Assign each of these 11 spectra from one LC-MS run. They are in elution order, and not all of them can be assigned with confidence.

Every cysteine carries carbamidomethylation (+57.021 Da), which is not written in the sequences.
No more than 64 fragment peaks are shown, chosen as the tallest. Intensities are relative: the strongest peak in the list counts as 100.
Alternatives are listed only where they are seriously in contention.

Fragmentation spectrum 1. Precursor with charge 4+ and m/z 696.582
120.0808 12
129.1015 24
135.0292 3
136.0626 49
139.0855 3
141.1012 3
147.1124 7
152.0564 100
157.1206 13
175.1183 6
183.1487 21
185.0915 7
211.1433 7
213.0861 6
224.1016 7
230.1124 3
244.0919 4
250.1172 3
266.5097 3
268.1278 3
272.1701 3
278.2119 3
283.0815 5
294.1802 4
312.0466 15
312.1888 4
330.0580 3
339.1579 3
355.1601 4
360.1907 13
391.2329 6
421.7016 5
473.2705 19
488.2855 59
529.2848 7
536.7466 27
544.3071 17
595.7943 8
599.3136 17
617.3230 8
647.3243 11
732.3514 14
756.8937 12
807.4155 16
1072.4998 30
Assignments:
y4	488.2855
y9	1072.4998
y9(2+)	536.7466
y1-H2O	129.1015
b15-H3PO4(2+)	807.4155
y6	732.3514
b14-H3PO4(2+)	756.8937
F immonium	120.0808
y5	617.3230
y1	147.1124
b2	185.0915
y3	391.2329
y7-H2O(2+)	421.7016
b4-H3PO4	355.1601
int. PLT	312.1888
y2	294.1802
b3-H2O	268.1278
Possible sequences:
1. SPTS(ph)PSHLTHFKPLTPDQDEPPFK (prob. 55%)
2. SPT(ph)SPSHLTHFKPLTPDQDEPPFK (prob. 10%)
3. SPTSPS(ph)HLTHFKPLTPDQDEPPFK (prob. 5%)
4. SPTSPSHLTHFKPLT(ph)PDQDEPPFK (prob. 5%)

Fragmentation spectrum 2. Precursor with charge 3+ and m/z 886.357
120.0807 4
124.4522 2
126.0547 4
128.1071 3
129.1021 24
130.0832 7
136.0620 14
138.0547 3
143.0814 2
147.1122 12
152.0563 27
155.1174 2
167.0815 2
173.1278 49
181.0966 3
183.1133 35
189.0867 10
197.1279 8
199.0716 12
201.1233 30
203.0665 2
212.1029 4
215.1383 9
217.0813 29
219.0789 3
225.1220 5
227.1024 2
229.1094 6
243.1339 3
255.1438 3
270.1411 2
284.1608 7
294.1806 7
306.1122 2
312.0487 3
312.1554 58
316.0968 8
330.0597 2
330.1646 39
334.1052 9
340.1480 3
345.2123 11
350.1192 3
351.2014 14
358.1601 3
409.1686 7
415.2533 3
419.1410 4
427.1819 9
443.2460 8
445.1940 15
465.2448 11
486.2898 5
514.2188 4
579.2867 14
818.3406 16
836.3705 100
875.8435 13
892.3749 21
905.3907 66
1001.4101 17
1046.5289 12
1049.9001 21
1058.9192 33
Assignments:
y7	836.3705
y8-H3PO4	905.3907
b3-H2O	312.1554
a2	173.1278
b3	330.1646
b2-H2O	183.1133
y19-H3PO4(2+)	1058.9192
b2	201.1233
int. SE	217.0813
y1-H2O	129.1021
y16-H3PO4(2+)	892.3749
y18-H3PO4(2+)	1001.4101
int. SELD	445.1940
y5	579.2867
y3	351.2014
y15(2+)	875.8435
y1	147.1122
int. SE-H2O	199.0716
y4	465.2448
int. SE-CO	189.0867
int. DSM	334.1052
int. EL-CO	215.1383
int. DSM-H2O	316.0968
b4	443.2460
y2	294.1806
int. EL-H2O	225.1220
int. SESD	419.1410
F immonium	120.0807
int. ELD-H2O	340.1480
a4	415.2533
int. SM	219.0789
int. SMM	350.1192
int. ELD	358.1601
int. EL	243.1339
int. DS	203.0665
Possible sequences:
1. ISELDSMMSESDNSKS(ph)PCNNGFK (prob. 95%)
Explained intensity: 78%
Taxon: Homo sapiens

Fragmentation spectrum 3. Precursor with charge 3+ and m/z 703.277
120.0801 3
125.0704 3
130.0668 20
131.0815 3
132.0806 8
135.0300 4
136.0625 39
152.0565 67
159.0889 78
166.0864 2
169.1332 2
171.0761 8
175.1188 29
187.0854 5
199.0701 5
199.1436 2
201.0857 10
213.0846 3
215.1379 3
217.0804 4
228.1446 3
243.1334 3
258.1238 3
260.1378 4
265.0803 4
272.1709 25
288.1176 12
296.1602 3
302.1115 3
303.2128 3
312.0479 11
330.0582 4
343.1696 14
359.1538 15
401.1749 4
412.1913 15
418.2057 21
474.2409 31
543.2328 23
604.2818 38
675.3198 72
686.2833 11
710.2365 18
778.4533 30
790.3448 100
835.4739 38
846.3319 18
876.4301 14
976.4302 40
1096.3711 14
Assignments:
y6	790.3448
W immonium	159.0889
y5	675.3198
y7	976.4302
y4	604.2818
y1	175.1188
b5-H3PO4	543.2328
y3	418.2057
b6-H2O	710.2365
b8-H3PO4	846.3319
b7-H3PO4(2+)	359.1538
b4-H3PO4	412.1913
b3	343.1696
int. SE-H2O	199.0701
int. SE	217.0804
y3-NH3	401.1749
int. WD	302.1115
int. AW	258.1238
b2	228.1446
Possible sequences:
1. RADS(ph)MSSESTWDAWNER (prob. 95%)
Explained intensity: 56%
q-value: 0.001
Taxon: Homo sapiens

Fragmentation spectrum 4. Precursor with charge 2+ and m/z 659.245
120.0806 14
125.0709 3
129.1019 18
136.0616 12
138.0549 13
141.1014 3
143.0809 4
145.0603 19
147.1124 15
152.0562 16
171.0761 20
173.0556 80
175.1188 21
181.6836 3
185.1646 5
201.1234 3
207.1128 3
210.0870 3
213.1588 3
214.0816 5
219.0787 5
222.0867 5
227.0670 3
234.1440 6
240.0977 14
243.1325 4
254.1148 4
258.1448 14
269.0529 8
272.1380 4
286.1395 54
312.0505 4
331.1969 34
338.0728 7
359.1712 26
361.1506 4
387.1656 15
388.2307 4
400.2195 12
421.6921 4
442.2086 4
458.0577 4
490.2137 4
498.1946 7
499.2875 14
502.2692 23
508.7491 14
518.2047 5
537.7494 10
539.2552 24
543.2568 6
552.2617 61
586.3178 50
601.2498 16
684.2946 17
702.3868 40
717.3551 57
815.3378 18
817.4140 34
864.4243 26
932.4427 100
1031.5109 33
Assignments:
y7-H3PO4	717.3551
y6-H3PO4	586.3178
y3	331.1969
y8-H3PO4	864.4243
b2-H3PO4	171.0761
y1-H2O	129.1019
y7	815.3378
y6	684.2946
y1	147.1124
F immonium	120.0806
y5-H3PO4	499.2875
y4-H3PO4	400.2195
b2	269.0529
y4	498.1946
b3-H2O	338.0728
y2	234.1440
Possible sequences:
1. S(ph)TSFMSVS(ph)PSK (prob. 60%)
2. ST(ph)SFMSVS(ph)PSK (prob. 40%)
Taxon: Homo sapiens

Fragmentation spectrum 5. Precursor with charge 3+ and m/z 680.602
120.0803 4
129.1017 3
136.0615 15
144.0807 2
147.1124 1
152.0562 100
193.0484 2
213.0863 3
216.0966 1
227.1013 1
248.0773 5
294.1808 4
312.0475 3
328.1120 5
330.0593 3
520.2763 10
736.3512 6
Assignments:
y4	520.2763
y6	736.3512
F immonium	120.0803
y2	294.1808
y1-H2O	129.1017
b2	216.0966
y1	147.1124
Possible sequences:
1. SQS(ph)TTFNPDDMSEPEFK (prob. 40%)
2. SQSTT(ph)FNPDDMSEPEFK (prob. 20%)
3. SQST(ph)TFNPDDMSEPEFK (prob. 20%)
4. S(ph)QSTTFNPDDMSEPEFK (prob. 5%)
Taxon: Homo sapiens

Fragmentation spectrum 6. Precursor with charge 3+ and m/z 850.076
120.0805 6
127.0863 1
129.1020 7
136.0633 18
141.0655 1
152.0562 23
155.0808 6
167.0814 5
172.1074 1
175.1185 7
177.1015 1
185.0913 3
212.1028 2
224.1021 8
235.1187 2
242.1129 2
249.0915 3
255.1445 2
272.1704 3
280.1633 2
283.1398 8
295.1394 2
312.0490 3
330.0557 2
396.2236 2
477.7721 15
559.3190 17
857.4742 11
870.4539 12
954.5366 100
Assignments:
y10	954.5366
y5	559.3190
y10(2+)	477.7721
int. PGGA	283.1398
int. GPS-H2O	224.1021
y1	175.1185
int. GP	155.0808
b2	249.0915
b2-CH4SO	185.0913
int. PGGAL	396.2236
y5(2+)	280.1633
int. GPS	242.1129
int. GPG	212.1028
int. GP-CO	127.0863
y3-H2O(2+)	172.1074
Possible sequences:
1. M(ox)TSS(ph)PVGPGTASAGPSLPGGALPTSVR (prob. 35%)
2. M(ox)TS(ph)SPVGPGTASAGPSLPGGALPTSVR (prob. 10%)
3. M(ox)TSSPVGPGTAS(ph)AGPSLPGGALPTSVR (prob. 5%)
4. M(ox)TSSPVGPGTASAGPS(ph)LPGGALPTSVR (prob. 5%)

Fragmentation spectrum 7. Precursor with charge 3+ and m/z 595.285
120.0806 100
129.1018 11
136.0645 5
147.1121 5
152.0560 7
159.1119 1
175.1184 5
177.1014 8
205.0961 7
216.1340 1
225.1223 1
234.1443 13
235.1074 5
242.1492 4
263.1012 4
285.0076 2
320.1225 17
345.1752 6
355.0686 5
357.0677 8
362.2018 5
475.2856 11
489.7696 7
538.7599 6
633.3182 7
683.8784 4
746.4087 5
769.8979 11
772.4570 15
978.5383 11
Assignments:
F immonium	120.0806
b3	320.1225
y7	772.4570
y2	234.1443
y9-H3PO4	978.5383
y4	475.2856
y14-H3PO4(2+)	769.8979
y1-H2O	129.1018
a2	177.1014
b2	205.0961
y9-H3PO4(2+)	489.7696
y9(2+)	538.7599
y3-NH3	345.1752
y1	147.1121
int. DF-CO	235.1074
y3	362.2018
int. LQ	242.1492
y12-H3PO4(2+)	683.8784
int. DF	263.1012
y2-H2O	216.1340
Possible sequences:
1. FGDFLQHS(ph)PSILQSK (prob. 99%)
Explained intensity: 84%
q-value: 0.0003
Taxon: Homo sapiens

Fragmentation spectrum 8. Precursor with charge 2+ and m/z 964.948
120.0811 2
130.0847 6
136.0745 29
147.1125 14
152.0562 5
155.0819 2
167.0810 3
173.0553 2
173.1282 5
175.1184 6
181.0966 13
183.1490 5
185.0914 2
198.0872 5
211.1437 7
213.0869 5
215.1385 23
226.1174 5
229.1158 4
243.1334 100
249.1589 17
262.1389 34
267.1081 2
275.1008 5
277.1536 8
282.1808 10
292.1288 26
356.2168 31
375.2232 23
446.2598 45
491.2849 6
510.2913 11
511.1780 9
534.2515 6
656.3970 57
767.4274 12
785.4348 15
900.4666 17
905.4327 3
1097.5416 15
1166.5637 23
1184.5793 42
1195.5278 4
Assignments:
b2	243.1334
y6	656.3970
y4	446.2598
y11-H3PO4	1184.5793
y2	262.1389
b3	356.2168
Y immonium	136.0745
int. YQ	292.1288
a2	215.1385
y3	375.2232
int. IY-CO	249.1589
y8	900.4666
y7	785.4348
y10-H3PO4	1097.5416
y1	147.1125
y7-H2O	767.4274
int. PIALD	510.2913
int. PIA	282.1808
int. IY	277.1536
int. PI	211.1437
y1-NH3	130.0847
int. EIYQ	534.2515
int. PI-CO	183.1490
int. LD	229.1158
y10	1195.5278
Possible sequences:
1. LEIYQSS(ph)QDEPIALDK (prob. 98%)
Explained intensity: 85%
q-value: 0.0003
Taxon: Homo sapiens

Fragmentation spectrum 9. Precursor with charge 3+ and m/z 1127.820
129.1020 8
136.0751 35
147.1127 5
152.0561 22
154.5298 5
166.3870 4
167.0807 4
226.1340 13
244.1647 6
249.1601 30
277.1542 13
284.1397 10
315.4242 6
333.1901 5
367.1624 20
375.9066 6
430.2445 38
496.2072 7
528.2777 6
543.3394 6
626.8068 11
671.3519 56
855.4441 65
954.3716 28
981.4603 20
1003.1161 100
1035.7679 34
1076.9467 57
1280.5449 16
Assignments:
y8	855.4441
y6	671.3519
y3	430.2445
Y immonium	136.0751
y29(3+)	1035.7679
a2	249.1601
int. PPGD	367.1624
b2	277.1542
int. PW	284.1397
y1-H2O	129.1020
int. PPGDE	496.2072
b5	528.2777
y2	333.1901
y1	147.1127
Possible sequences:
1. LYPPGDEEEAELADSSGLYHEGS(ph)PSPGSPWK (prob. 70%)
2. LYPPGDEEEAELADS(ph)SGLYHEGSPSPGSPWK (prob. 5%)
3. LYPPGDEEEAELADSS(ph)GLYHEGSPSPGSPWK (prob. 5%)
4. LYPPGDEEEAELADSSGLY(ph)HEGSPSPGSPWK (prob. 5%)
Taxon: Homo sapiens

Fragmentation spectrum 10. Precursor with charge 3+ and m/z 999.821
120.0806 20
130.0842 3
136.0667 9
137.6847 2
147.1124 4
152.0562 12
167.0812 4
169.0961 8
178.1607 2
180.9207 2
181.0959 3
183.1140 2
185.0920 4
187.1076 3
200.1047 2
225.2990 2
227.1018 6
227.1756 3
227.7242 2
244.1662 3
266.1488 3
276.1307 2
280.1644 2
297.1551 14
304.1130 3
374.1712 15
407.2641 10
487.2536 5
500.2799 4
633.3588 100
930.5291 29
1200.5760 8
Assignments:
y5	633.3588
y8	930.5291
F immonium	120.0806
int. PEF	374.1712
int. PAQ	297.1551
y3	407.2641
b12	1200.5760
b2-H2O	169.0961
int. PE	227.1018
int. PEFL	487.2536
y9-H3PO4(2+)	500.2799
int. SP-H2O	167.0812
y1	147.1124
int. SP	185.0920
int. SES	304.1130
b2	187.1076
y1-NH3	130.0842
int. AQ	200.1047
Possible sequences:
1. VSESPSPVTTNTPAQFASVS(ph)PTVPEFLK (prob. 85%)
Explained intensity: 83%
Taxon: Homo sapiens

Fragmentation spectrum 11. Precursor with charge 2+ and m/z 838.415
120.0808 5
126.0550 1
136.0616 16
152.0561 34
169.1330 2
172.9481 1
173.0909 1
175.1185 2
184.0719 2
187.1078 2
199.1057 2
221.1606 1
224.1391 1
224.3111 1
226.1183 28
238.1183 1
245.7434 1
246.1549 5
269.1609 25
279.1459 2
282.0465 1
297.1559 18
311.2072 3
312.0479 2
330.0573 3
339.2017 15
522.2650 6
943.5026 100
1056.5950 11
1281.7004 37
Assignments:
y8	943.5026
y11	1281.7004
int. PQ	226.1183
b3-H3PO4	297.1559
int. LPQ	339.2017
y9	1056.5950
b5-H3PO4	522.2650
y2	246.1549
y1	175.1185
b2-H3PO4	184.0719
b2	282.0465
Possible sequences:
1. NS(ph)LPQIPMLNLEAR (prob. 90%)
Explained intensity: 68%
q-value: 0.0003
Taxon: Homo sapiens

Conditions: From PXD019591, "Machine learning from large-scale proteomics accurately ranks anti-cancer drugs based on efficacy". Sampled organism(s): Homo sapiens. The digestion used trypsin. Instrument: Q Exactive Plus.